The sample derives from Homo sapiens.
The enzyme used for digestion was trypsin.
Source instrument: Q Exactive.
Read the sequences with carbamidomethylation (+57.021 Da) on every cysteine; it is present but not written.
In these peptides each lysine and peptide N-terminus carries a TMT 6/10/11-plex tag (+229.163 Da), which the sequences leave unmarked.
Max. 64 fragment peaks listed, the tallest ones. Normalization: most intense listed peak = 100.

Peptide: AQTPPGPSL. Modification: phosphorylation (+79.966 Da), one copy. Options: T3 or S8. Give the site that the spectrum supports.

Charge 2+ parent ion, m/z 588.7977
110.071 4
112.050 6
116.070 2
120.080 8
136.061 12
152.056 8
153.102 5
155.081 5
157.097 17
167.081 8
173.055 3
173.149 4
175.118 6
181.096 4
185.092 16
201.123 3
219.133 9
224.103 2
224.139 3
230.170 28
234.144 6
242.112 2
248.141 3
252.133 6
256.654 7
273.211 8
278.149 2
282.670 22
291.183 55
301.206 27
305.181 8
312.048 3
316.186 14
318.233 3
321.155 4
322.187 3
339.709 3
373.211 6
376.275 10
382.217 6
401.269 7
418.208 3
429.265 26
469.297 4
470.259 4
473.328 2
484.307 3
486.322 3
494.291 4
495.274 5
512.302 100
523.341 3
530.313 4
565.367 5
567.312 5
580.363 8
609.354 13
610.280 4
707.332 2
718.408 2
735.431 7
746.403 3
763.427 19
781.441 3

The site is T3, that is, AQT[+79.9663]PPGPSL. ion(s): y(2) at 219.133, y(3) at 316.186 and y(4) at 373.211 | fits: T3 | does not fit: S8.

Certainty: 0.99
Peak labels: 219.133: y(2); 316.186: y(3); 373.211: y(4); 470.259: y(5); 567.312: y(6); 301.206: b(1); 429.265: b(2); 610.280: b(3); 707.332: b(4); 201.123: y(2)-H2O; 512.302: b(3)-H3PO4; 609.354: b(4)-H3PO4; 763.427: b(6)-H3PO4; 273.211: a(1); 401.269: a(2); 155.081: internal-PG; 157.097: internal-PS-CO; 167.081: internal-PS-H2O; 185.092: internal-PS; 224.103: internal-GPS-H2O; 242.112: internal-GPS; 252.133: internal-PPG; 230.170: whole tag